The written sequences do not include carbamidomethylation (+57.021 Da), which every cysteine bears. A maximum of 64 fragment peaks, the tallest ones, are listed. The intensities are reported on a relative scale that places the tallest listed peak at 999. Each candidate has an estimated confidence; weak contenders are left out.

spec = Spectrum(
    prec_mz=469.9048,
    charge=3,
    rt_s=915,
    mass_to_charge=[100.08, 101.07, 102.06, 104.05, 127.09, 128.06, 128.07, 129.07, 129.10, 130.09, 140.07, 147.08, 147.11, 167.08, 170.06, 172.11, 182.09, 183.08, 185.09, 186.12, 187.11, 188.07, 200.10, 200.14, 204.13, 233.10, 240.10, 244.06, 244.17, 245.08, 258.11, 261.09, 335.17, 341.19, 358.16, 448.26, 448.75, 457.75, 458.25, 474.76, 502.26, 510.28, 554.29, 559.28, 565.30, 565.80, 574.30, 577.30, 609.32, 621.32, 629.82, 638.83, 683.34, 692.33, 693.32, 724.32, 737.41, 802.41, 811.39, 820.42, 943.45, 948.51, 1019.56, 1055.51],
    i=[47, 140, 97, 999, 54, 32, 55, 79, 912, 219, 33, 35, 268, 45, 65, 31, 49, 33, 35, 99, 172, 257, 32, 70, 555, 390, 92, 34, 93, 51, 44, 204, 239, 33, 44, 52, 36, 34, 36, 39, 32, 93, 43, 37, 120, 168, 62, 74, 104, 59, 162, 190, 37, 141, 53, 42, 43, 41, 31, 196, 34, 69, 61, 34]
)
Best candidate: MEQAKKDEIMGK
Chance of being right: 0.99
Calculated mass: 1406.6898 Da
Bond coverage: 11 of 11
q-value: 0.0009
Source protein: 3-hydroxybutyryl-CoA dehydrogenase (HMP0721_1665, E6MHW0)
Protein positions: 57-68
Taxon: Pseudoramibacter alactolyticus
Observed mass: 1406.693 Da
Order taken from the database: none
Peak labels: {"y1": 147.11, "y2": 204.13, "y3": 335.17, "y4": 448.26, "y5": 577.30, "y6": 692.33, "y7": 820.42, "y8": 948.51, "y8++": 474.76, "y9": 1019.56, "y9++": 510.28, "y11++": 638.83, "b2": 261.09, "y1-H2O": 129.10, "y1-NH3": 130.09, "y2-H2O": 186.12, "y2-NH3": 187.11, "y7-H2O": 802.41, "y10-H2O++": 565.30, "y10-NH3++": 565.80, "y11-H2O++": 629.82, "a2": 233.10, "int(QA-CO)": 172.11, "int(QA)": 200.10, "int(AK)": 200.14, "int(EQ-H2O)": 240.10, "int(DE)": 245.08, "int(EQ)": 258.11, "int(DEI)": 358.16, "imm. Q": 101.07, "imm. E": 102.06, "imm. M": 104.05}

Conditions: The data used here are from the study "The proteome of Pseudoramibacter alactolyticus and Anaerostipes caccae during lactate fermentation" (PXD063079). Organisms in this study: Anaerostipes caccae and Pseudoramibacter alactolyticus. Sample conditions: material: cells; time: mid-exponential phase. Digestion enzyme: trypsin. Which instrument and fragmentation? Q Exactive and HCD.